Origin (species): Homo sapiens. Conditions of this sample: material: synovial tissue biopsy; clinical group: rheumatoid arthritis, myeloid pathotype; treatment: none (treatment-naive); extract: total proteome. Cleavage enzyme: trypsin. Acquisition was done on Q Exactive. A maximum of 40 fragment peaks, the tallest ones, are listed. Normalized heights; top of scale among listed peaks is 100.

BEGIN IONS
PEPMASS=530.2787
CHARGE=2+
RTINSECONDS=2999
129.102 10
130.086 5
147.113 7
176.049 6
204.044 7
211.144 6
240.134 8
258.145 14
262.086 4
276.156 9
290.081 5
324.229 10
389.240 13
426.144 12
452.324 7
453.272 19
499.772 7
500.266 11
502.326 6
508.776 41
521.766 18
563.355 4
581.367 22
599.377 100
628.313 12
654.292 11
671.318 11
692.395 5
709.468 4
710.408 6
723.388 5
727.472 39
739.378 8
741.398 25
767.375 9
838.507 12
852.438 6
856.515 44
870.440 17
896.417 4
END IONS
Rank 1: (carb)-C(cam)ELPKLEK
Confidence: 90%
Mods: carbamylation on the N-terminus and carbamidomethylation on C1
Formula: C45H78N12O15S
Calculated mass: 1058.5430 Da
Explained intensity: 41%
Bonds covered: 5 of 7
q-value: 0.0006
Neutral mass: 1058.543 Da
What each peak is: {"129.102": "y1-H2O", "130.086": "y1-NH3", "147.113": "y1", "176.049": "a1", "204.044": "b1", "258.145": "y2-H2O", "276.156": "y2", "389.240": "y3", "452.324": "internal LPKL", "521.766": "precursor-NH3++", "654.292": "b5-NH3", "671.318": "b5", "709.468": "y6-H2O", "727.472": "y6", "767.375": "b6-NH3", "838.507": "y7-H2O", "856.515": "y7", "896.417": "b7-NH3"}